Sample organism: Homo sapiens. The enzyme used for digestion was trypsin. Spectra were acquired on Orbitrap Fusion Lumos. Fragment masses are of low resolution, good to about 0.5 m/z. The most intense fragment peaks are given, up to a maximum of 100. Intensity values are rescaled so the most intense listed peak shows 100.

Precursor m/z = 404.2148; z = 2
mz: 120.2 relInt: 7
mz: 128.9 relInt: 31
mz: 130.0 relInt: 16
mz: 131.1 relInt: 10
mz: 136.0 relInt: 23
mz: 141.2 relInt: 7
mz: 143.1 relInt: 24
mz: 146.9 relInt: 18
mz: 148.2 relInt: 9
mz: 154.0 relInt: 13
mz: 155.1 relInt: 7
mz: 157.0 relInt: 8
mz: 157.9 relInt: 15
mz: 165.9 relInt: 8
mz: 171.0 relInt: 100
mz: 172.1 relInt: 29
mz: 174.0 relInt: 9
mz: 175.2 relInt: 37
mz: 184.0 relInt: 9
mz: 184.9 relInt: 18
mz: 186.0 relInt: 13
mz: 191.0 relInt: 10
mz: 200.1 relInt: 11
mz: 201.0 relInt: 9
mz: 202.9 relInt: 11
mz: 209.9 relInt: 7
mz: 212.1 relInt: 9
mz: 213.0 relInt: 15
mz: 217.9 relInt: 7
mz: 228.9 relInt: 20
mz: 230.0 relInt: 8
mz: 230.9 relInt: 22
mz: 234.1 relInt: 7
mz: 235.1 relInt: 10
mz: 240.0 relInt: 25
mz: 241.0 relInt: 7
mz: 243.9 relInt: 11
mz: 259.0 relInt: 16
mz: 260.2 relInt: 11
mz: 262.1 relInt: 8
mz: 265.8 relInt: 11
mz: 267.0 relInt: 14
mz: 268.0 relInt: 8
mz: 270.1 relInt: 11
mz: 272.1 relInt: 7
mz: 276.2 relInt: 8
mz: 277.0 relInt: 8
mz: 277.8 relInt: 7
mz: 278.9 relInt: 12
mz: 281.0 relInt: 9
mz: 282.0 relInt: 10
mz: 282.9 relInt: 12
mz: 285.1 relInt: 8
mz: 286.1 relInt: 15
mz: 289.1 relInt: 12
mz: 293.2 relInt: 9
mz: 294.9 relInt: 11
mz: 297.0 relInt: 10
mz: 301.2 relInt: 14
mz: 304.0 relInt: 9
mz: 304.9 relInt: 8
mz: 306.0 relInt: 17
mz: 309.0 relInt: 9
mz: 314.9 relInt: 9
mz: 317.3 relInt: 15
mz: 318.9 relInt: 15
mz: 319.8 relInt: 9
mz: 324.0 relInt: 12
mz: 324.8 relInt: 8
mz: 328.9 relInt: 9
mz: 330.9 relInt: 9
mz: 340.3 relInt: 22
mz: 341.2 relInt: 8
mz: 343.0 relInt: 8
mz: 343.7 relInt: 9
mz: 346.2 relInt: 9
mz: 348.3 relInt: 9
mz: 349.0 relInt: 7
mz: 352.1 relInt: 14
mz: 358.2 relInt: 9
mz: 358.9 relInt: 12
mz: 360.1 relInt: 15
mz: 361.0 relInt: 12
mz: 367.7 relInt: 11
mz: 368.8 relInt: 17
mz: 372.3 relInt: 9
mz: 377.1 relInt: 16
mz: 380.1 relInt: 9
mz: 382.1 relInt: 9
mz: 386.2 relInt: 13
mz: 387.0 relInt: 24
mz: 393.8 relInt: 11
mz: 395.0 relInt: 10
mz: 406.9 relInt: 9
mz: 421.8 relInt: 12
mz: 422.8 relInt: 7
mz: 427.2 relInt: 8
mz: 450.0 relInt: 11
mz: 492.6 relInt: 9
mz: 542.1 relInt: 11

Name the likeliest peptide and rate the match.
* GLLM[Oxidation]AMR	98%

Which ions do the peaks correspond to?
171.0 -> b2; 175.2 -> y1; 143.1 -> a2; 306.0 -> y2; 377.1 -> y3

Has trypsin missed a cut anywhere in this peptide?
No missed cleavages.

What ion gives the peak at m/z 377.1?
The ion y3 gives the peak at m/z 377.1; it corresponds to the last 3 residues (AMR), charge 1+.